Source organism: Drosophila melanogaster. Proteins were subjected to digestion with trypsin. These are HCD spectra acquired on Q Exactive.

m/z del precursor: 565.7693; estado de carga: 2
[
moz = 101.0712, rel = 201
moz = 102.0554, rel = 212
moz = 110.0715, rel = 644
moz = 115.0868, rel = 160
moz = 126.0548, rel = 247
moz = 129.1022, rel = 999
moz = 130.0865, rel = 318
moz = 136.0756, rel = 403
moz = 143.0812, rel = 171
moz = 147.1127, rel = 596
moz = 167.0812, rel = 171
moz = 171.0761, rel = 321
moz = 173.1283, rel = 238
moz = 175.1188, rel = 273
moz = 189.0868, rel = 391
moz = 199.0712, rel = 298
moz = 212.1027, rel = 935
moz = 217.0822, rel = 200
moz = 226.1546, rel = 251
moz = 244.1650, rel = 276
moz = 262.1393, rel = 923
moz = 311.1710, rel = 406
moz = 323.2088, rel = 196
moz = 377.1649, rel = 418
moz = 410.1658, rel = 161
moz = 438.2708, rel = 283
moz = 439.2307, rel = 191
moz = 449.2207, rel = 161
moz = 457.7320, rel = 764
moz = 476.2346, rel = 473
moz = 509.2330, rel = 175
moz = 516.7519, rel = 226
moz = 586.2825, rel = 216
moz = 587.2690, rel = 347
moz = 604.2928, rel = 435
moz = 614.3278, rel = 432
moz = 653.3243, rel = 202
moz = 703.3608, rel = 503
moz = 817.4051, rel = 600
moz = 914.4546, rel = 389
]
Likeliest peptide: ESPNVQVDDK
Posterior probability: 99%
Modified residues: none
Molecular formula: C46H75N13O20
Precursor error: -1.0 ppm
Backbone bonds with an ion: 8 of 9
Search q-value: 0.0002
Protein match: La-related protein Larp4B (Larp4B, Q9I7T7)
Location: 328-337
Organism: Drosophila melanogaster
Order taken from the database: E1-S2
Identified fragments:
[
moz = 101.0712, rel = 201, annotation = imm(Q)
moz = 102.0554, rel = 212, annotation = a1+
moz = 110.0715, rel = 644, annotation = ?
moz = 115.0868, rel = 160, annotation = ?
moz = 126.0548, rel = 247, annotation = ?
moz = 129.1022, rel = 999, annotation = y1-H2O+
moz = 130.0865, rel = 318, annotation = y1-NH3+
moz = 136.0756, rel = 403, annotation = ?
moz = 143.0812, rel = 171, annotation = ?
moz = 147.1127, rel = 596, annotation = y1+
moz = 167.0812, rel = 171, annotation = ?
moz = 171.0761, rel = 321, annotation = ?
moz = 173.1283, rel = 238, annotation = ?
moz = 175.1188, rel = 273, annotation = ?
moz = 189.0868, rel = 391, annotation = a2+
moz = 199.0712, rel = 298, annotation = b2-H2O+
moz = 212.1027, rel = 935, annotation = PN internal
moz = 217.0822, rel = 200, annotation = b2+
moz = 226.1546, rel = 251, annotation = ?
moz = 244.1650, rel = 276, annotation = ?
moz = 262.1393, rel = 923, annotation = y2+
moz = 311.1710, rel = 406, annotation = PNV internal
moz = 323.2088, rel = 196, annotation = ?
moz = 377.1649, rel = 418, annotation = y3+
moz = 410.1658, rel = 161, annotation = b4-H2O+
moz = 438.2708, rel = 283, annotation = ?
moz = 439.2307, rel = 191, annotation = PNVQ internal
moz = 449.2207, rel = 161, annotation = y8-NH3++
moz = 457.7320, rel = 764, annotation = y8++
moz = 476.2346, rel = 473, annotation = y4+
moz = 509.2330, rel = 175, annotation = b5-H2O+
moz = 516.7519, rel = 226, annotation = ?
moz = 586.2825, rel = 216, annotation = y5-H2O+
moz = 587.2690, rel = 347, annotation = y5-NH3+
moz = 604.2928, rel = 435, annotation = y5+
moz = 614.3278, rel = 432, annotation = ?
moz = 653.3243, rel = 202, annotation = PNVQVD internal
moz = 703.3608, rel = 503, annotation = y6+
moz = 817.4051, rel = 600, annotation = y7+
moz = 914.4546, rel = 389, annotation = y8+
]